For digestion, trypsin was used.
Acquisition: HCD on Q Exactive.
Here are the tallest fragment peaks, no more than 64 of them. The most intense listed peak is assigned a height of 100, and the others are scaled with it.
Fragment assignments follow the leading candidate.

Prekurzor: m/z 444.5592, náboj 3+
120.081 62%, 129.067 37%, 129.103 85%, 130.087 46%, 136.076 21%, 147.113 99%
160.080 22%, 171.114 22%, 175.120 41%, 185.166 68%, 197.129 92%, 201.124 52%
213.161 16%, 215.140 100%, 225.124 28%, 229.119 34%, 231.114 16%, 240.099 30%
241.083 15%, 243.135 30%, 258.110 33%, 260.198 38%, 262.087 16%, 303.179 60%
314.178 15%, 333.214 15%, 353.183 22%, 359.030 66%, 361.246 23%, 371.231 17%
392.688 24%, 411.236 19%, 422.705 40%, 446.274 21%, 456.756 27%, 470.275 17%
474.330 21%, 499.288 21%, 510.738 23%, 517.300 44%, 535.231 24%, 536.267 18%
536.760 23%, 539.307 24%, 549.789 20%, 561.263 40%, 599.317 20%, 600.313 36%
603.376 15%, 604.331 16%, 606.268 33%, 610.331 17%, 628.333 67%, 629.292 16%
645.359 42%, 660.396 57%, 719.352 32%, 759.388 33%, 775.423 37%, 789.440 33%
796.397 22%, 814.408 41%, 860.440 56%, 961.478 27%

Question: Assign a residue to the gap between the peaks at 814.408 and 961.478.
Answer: The gap equals 147.070 and corresponds to phenylalanine (F), which has a residue mass of 147.068.

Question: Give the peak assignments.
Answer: y1 at 147.11; y3 at 333.21; y4 at 470.28; y5 at 599.32; y7 at 814.41; y8 at 961.48; b2 at 243.14; y1-H2O at 129.10; y1-NH3 at 130.09; y7-H2O at 796.40; y9-H2O^2 at 536.27; y9-NH3^2 at 536.76; b2-H2O at 225.12; b3-H2O at 353.18; b9-NH3^2 at 535.23; a2 at 215.14; imm(F) at 120.08

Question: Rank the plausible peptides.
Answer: IEQFSQEHSVK (confidence 98%)

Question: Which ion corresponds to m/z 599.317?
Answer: m/z 599.317: y5, the last 5 residues (EHSVK), charge 1+.

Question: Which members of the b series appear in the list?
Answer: b2.

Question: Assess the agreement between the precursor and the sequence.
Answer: The computed m/z is 444.5579; the error is therefore +3.0 ppm.

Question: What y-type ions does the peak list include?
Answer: y1, y3, y4, y5, y7 and y8.